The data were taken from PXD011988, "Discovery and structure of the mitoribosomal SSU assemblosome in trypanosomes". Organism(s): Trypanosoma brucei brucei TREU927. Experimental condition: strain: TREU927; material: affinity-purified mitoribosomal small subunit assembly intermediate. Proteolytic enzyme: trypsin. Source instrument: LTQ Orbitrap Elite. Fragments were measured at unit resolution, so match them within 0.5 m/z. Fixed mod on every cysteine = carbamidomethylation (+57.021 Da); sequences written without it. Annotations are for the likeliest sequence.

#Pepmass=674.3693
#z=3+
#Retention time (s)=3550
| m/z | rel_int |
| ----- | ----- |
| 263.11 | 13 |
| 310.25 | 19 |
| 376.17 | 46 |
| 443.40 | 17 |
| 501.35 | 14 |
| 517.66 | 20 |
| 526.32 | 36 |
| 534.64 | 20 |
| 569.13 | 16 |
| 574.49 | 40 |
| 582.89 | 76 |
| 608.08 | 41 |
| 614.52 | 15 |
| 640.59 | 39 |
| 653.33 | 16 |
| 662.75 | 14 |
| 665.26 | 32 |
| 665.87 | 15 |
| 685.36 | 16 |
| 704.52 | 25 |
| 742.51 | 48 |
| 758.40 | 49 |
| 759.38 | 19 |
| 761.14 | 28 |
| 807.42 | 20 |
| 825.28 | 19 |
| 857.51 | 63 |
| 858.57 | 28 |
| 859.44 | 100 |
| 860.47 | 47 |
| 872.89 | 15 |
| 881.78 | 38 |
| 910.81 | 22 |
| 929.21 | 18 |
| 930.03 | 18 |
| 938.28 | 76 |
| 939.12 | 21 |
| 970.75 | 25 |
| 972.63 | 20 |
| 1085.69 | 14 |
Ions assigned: y4 at 501.35 | y5 +L at 614.52 | y7 +GA at 742.51 | y8 +D at 857.51 | y9 +L at 970.75 | y11^2 +PF at 608.08 | y17^2 at 910.81 | b6 at 653.33 | b7^2 +P at 376.17 | b8 +G at 807.42 | b10^2 +PF at 526.32 | b11^2 +L at 582.89 | b12^2 +D at 640.59 | b14^2 +GA at 704.52 | b15^2 +L at 761.14 | b16^2 +Q at 825.28 | b17^2 +L at 881.78 | b18^2 +I at 938.28 | b18-H2O^2 at 929.21 | y6 or y13^2 at 685.36 | y8 iso1 at 858.57
Leading candidate: SNSLHNPGPFLDGALQLIK [0.90]
Calculated monoisotopic mass: 2020.0742 Da | Mass error: +5.9 ppm | Cleavages seen: 12 of 18 | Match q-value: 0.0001 | Protein: Uncharacterized protein (Tb06.4M18.320, Q584U9) | Taxon: Trypanosoma brucei